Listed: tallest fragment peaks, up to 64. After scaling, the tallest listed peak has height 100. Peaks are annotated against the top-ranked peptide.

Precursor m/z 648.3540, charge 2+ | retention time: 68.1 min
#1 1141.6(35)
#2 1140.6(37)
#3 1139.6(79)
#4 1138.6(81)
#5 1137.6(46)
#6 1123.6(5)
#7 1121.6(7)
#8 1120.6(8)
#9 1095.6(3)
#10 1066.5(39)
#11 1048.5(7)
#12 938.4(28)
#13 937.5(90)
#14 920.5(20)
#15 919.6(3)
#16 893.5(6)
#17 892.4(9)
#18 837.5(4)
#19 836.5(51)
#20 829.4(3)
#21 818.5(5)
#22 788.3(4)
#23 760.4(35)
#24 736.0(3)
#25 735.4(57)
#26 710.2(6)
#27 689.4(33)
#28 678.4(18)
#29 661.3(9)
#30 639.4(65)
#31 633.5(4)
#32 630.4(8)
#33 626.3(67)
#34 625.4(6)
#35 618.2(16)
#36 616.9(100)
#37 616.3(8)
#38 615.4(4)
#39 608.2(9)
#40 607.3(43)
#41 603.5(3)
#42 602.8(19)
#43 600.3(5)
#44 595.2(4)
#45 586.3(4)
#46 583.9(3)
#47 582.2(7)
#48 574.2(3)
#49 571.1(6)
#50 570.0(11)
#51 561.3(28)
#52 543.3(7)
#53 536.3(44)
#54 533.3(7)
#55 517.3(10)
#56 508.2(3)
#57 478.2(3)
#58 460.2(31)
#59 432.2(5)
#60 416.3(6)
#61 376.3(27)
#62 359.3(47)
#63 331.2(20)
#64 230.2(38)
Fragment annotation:
y1: 376.3
y2: 536.3
y3: 607.3
y4: 678.4
y5: 735.4
y6: 836.5
y7: 937.5
b1: 359.3
b2: 460.2
b3: 561.3
b4: 618.2
b5: 689.4
b6: 760.4
b7: 920.5
y6-18: 818.5
y7-18: 919.6
b3-18: 543.3
b4-18: 600.3
a1: 331.2
a2: 432.2
a3: 533.3
a7: 892.4
y4-17 or a5: 661.3
parent-18^2: 639.4
y3 13C: 608.2
y6 13C: 837.5
y7 13C: 938.4
Proposed peptide: [TMT6plex]-ETTGAAC[Carbamidomethyl]K[TMT6plex]
Est. probability: 99%
Alternative assignments: nothing close
Molecular formula: C48[13C]8H96N12[15N]2O18S
Monoisotopic mass: 1294.6957 Da
Intensity explained: 51%
Cleavages seen: 7 of 7
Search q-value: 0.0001
From protein: Glutathione S-transferase kappa 1 (Gstk1, P24473)
Taxon: Rattus norvegicus
Neutral mass: 1294.693 Da
Stretches of unproven order: none

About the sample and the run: The sample was prepared from Rattus norvegicus. Recorded for this sample: strain: Han Wistar (RjHan:WI); time: 12 weeks on diet; diet: CDAA and CSAA animals mixed in one TMT plex. The peptides result from digestion with trypsin. Instrument: Orbitrap Fusion Lumos, CID. Fragment tolerance: 0.5 m/z.